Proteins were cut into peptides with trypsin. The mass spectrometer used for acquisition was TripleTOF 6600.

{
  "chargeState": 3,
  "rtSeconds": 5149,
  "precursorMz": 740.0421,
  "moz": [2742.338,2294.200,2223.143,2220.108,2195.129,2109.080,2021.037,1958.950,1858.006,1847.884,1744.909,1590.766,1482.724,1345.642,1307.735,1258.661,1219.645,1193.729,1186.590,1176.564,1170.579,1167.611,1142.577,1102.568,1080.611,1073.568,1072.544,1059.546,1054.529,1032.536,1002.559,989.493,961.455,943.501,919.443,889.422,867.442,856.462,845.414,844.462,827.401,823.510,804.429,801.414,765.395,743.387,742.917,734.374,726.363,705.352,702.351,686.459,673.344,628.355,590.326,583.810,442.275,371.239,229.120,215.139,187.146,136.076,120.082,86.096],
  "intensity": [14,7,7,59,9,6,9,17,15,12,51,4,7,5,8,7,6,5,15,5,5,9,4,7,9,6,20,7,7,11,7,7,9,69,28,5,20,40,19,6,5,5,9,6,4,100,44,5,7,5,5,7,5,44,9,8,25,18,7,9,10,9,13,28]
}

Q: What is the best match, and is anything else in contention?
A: GQKYIDVDLNESLDWAPVR
Assignment confidence: 99%
Also possible: none

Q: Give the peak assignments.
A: imm. L/I 86.096, imm. Y 136.076, int ID 229.120, y3 371.239, y4 442.275, b5 590.326, y5 628.355, b6 705.352, y6-NH3 726.363, parent-NH3+++ 734.374, y6 743.387, b7 804.429, y7 856.462, b8 919.443, y8 943.501, b9 1032.536, y9-H2O 1054.529, y9 1072.544, y10 1186.590, b12-NH3 1345.642, b14 1590.766, b16 1847.884